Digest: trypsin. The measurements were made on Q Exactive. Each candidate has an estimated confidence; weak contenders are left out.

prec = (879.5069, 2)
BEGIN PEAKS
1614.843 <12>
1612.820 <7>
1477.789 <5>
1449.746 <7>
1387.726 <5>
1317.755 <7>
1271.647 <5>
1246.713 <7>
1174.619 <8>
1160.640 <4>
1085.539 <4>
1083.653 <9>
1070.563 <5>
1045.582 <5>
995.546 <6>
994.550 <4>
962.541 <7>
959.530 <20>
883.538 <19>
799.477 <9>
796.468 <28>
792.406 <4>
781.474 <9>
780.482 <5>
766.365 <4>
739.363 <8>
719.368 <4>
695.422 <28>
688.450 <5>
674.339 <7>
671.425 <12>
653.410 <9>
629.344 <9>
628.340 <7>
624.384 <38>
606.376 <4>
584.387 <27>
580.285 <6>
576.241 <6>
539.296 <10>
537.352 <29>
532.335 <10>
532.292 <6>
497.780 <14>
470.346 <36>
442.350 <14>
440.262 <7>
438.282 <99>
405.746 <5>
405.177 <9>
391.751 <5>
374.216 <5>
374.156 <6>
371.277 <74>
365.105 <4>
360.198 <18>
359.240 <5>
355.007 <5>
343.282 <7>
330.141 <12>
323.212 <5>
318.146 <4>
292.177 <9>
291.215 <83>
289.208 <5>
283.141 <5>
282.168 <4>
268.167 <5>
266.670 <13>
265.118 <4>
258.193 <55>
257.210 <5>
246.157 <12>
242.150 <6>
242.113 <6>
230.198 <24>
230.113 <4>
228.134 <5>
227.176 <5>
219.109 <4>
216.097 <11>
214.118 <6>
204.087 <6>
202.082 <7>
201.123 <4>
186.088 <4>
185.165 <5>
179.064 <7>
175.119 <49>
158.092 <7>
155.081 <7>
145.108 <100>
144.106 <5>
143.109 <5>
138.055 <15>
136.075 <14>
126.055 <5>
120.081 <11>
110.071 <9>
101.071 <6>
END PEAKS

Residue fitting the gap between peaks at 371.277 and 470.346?
Gap: 99.069 | Match: valine (V) | Residue mass: 99.068

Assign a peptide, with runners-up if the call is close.
1) [iTRAQ4plex]-ILVNSQYTASVFK[iTRAQ4plex] (almost certain)

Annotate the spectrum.
101.071 imm Q
120.081 imm F
136.075 imm Y
145.108 whole tag
202.082 int. NS
214.118 int. VN
216.097 int. SQ
230.198 a1
258.193 b1
265.118 int. YT
291.215 y1
330.141 int. NSQ
343.282 a2
371.277 b2
438.282 y2
442.350 a3
470.346 b3
537.352 y3
584.387 b4
606.376 y4-H2O
624.384 y4
653.410 b5-H2O
671.425 b5
695.422 y5
781.474 b6-H2O
796.468 y6
799.477 b6
959.530 y7
962.541 b7
1045.582 b8-H2O
1070.563 y8-NH3
1174.619 y9
1271.647 y10-NH3
1387.726 y11

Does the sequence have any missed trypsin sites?
Count: 0.

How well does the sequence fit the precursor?
That is an error of +1.4 ppm, since the calculated m/z is 879.5056.

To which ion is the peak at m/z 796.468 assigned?
m/z 796.468 corresponds to y6, i.e. the last 6 residues (TASVFK), charge 1+.

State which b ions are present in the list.
b1, b2, b3, b4, b5, b6 and b7.